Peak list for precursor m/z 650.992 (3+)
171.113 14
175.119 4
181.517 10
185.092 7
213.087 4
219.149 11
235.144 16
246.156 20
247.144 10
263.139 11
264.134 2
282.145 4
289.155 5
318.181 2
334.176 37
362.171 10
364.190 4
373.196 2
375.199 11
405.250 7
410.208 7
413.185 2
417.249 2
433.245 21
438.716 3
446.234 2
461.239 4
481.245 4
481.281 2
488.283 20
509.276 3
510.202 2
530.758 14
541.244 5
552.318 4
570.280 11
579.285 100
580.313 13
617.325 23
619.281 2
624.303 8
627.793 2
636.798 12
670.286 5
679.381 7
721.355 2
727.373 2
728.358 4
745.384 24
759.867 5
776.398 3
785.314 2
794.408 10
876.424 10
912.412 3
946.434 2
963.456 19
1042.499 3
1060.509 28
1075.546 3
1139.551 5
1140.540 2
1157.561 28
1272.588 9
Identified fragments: 171.113 (b(2)), 175.119 (y(1)), 185.092 (int PS), 213.087 (int DP), 219.149 (int VF-28), 235.144 (int VY-28), 246.156 (y(2)), 247.144 (int VF), 263.139 (int VY), 264.134 (int PPS-18), 282.145 (int PPS), 334.176 (b(3)), 362.171 (int FVD), 364.190 (y(6)-18^2), 373.196 (y(6)^2), 375.199 (y(3)), 405.250 (a(4)), 410.208 (int YVF), 413.185 (int PPSM), 433.245 (b(4)), 438.716 (y(7)^2), 461.239 (int VFVD), 488.283 (y(4)), 509.276 (int VYVF), 530.758 (y(9)^2), 541.244 (int PPSMQ), 552.318 (a(5)), 570.280 (y(10)-18^2), 579.285 (y(10)^2), 580.313 (b(5)), 617.325 (y(5)), 627.793 (y(11)-18^2), 636.798 (y(11)^2), 670.286 (int PPSMQE), 679.381 (b(6)), 727.373 (y(6)-18), 728.358 (y(6)-17), 745.384 (y(6)), 759.867 (y(13)^2), 776.398 (b(7)-18), 794.408 (b(7)), 876.424 (y(7)), 946.434 (y(8)-17), 963.456 (y(8)), 1042.499 (y(9)-18), 1060.509 (y(9)), 1075.546 (b(10)), 1139.551 (y(10)-18), 1140.540 (y(10)-17), 1157.561 (y(10)), 1272.588 (y(11))
Match: AVYVFVDPPSMQELEAR
How sure: high
Modifications: none
Molecular formula: C88H135N21O27S
Explained intensity: 93%
Bonds covered: 15 of 16
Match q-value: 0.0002
From protein: Guanylate kinase 1 (CHLRE_08g377350v5, A0A2K3DHS7)
Protein positions: 873-889

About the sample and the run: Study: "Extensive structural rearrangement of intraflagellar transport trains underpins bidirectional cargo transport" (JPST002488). The specimen is from Chlamydomonas reinhardtii. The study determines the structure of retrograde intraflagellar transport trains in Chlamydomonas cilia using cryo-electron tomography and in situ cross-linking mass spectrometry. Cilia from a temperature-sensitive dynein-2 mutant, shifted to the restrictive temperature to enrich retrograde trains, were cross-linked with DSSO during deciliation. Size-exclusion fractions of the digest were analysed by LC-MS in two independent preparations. Deciliated cilia cross-linked in situ with 1 mM DSSO, acetone precipitated, reduced, alkylated, digested with trypsin/LysC, C18 desalted, fractionated by Superdex 30 size exclusion chromatography; Orbitrap Eclipse LC-MS with FAIMS at several compensation voltages. Sample details: strain: CC-4422 (dhc1b-3, mt+); genotype: dhc1b-3 temperature-sensitive dynein-2 heavy chain mutant; material: cilia; treatment: 34 °C for 10 hours, in situ DSSO cross-linking; medium: Tris-acetate-phosphate (TAP); extract: DSSO cross-linked peptides, size exclusion chromatography fraction; fraction: SEC C4. Enzyme used for proteolysis: trypsin. Mass spectrometer used: Orbitrap Eclipse.